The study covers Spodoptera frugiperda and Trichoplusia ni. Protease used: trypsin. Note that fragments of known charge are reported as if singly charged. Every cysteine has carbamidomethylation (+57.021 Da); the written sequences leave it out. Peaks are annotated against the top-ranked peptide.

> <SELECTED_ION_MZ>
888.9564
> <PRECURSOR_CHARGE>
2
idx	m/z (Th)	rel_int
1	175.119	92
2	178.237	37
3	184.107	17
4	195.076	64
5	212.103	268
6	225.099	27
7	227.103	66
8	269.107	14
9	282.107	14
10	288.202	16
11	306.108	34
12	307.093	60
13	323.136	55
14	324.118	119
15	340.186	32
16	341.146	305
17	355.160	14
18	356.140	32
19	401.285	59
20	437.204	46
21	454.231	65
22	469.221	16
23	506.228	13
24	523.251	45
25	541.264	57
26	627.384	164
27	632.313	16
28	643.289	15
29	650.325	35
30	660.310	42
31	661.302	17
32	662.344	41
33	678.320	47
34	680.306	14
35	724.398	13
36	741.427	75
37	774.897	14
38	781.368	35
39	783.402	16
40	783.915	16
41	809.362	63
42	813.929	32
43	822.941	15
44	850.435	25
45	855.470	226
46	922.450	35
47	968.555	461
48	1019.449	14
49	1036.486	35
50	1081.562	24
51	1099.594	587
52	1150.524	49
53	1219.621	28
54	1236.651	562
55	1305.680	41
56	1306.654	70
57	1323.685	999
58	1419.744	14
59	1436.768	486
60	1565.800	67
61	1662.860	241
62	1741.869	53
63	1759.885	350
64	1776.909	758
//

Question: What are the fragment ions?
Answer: y1 (175.119), a2 (184.107), b2-17 (195.076), b2 (212.103), int. SH (225.099), int. PE (227.103), int. HM (269.107), y2 (288.202), b3-18 (323.136), b3-17 (324.118), int. PEI (340.186), b3 (341.146), int. SHM (356.140), y3 (401.285), b4-17 (437.204), b4 (454.231), int. ISHM (469.221), b5-18 (523.251), b5 (541.264), y5 (627.384), a6 (650.325), b6-18 (660.310), b6-17 (661.302), y11^2 (662.344), b6 (678.320), b12-17^2 (680.306), y6-17 (724.398), y6 (741.427), y13-17^2 (774.897), a7 (781.368), y13^2 (783.402), b7 (809.362), y14-18^2 (822.941), y7 (855.470), b8 (922.450), y8 (968.555), b9-17 (1019.449), b9 (1036.486), y9 (1099.594), b10 (1150.524), y10-17 (1219.621), y10 (1236.651), y11-18 (1305.680), y11-17 (1306.654), y11 (1323.685), y12-17 (1419.744), y12 (1436.768), y13 (1565.800), y14 (1662.860), precursor (1776.909)

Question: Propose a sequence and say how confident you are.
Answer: NPEISHMLNNPELLR
Probability correct: 99%

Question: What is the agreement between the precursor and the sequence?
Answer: The calculated m/z comes out at 888.9567, for an error of -0.3 ppm.

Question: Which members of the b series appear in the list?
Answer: b2, b3, b4, b5, b6, b7, b8, b9 and b10.